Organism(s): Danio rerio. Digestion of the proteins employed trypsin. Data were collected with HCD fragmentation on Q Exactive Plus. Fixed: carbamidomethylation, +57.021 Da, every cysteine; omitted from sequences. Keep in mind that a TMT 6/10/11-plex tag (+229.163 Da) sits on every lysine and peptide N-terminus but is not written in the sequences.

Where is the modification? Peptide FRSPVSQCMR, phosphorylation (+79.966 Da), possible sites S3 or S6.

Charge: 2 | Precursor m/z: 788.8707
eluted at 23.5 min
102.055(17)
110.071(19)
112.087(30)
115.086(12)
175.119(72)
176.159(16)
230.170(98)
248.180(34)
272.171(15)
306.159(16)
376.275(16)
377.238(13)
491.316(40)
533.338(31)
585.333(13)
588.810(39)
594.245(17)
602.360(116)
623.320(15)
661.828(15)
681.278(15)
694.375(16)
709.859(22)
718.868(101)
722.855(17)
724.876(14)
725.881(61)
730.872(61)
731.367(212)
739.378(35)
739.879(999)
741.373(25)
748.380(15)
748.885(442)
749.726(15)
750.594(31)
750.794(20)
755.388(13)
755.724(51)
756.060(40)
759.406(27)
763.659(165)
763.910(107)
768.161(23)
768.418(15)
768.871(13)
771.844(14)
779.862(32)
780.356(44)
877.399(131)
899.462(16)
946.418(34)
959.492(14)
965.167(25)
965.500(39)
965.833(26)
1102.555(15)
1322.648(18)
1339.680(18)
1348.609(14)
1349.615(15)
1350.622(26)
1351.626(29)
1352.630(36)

The site of modification is S3; the peptide is FRS[+79.9663]PVSQCMR. Localization to S3 is in line with y5 at 681.278 and y7 at 877.399; localization to S6 is not.

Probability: 99%
Peak assignments:
739.879: precursor-98^2
877.399: y7
602.360: b3-98
230.170: cleaved tag
175.119: y1
946.418: y8-98
779.862: precursor-18^2
533.338: b2
112.087: imm(R-17)
594.245: y4
306.159: y2
681.278: y5
377.238: b1